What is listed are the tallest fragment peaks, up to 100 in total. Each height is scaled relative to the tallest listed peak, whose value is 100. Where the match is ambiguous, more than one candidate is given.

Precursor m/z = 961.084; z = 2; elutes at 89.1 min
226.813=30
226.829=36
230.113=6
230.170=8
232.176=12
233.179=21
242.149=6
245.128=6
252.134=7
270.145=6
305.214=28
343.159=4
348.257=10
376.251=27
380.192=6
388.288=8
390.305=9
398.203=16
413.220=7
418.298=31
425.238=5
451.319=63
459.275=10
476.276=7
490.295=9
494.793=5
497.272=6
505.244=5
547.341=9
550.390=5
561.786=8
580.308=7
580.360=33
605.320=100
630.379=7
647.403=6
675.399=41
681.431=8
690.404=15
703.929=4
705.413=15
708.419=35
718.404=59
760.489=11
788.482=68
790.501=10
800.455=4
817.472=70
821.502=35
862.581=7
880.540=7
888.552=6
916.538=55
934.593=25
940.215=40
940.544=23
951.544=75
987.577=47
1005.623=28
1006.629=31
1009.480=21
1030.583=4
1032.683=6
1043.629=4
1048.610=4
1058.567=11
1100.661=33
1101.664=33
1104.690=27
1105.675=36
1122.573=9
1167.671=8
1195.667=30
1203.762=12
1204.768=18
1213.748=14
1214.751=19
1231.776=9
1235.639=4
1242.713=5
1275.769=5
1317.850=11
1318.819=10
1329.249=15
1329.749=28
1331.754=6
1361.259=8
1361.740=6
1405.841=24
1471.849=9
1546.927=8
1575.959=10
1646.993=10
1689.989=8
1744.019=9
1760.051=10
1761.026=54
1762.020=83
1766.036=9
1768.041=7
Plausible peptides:
- (tmtpro)-ANDIVVALLQEK(tmtpro) [confident, 99%]
Mods: a TMTpro tag on the N-terminus and a TMTpro tag on K12
Elemental formula: C74[13C]14H151N17[15N]4O25
Calculated mass: 1920.1541 Da
Bond coverage: 11 of 11
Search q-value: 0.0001
Observed mass: 1920.153 Da
Order not fixed by the main ion series: none
What each peak is: y(1) (451.319) | y(2) (580.360) | y(3) (708.419) | y(4) (821.502) | y(5) (934.593) | y(6) (1005.623) | y(7) (1104.690) | y(8) (1203.762) | b(1) (376.251) | b(2) (490.295) | b(3) (605.320) | b(4) (718.404) | b(5) (817.472) | b(6) (916.538) | b(7) (987.577) | b(8) (1100.661) | b(9) (1213.748) | y(3)-H2O (690.404) | a(1) (348.257) | internal NDI (343.159) | intact tag (305.214) | y(6) iso1 (1006.629) | b(8) iso1 (1101.664) | b(9) iso1 (1214.751)

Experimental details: The peptides come from proteins digested with trypsin. Note that the instrument was Orbitrap Fusion Lumos.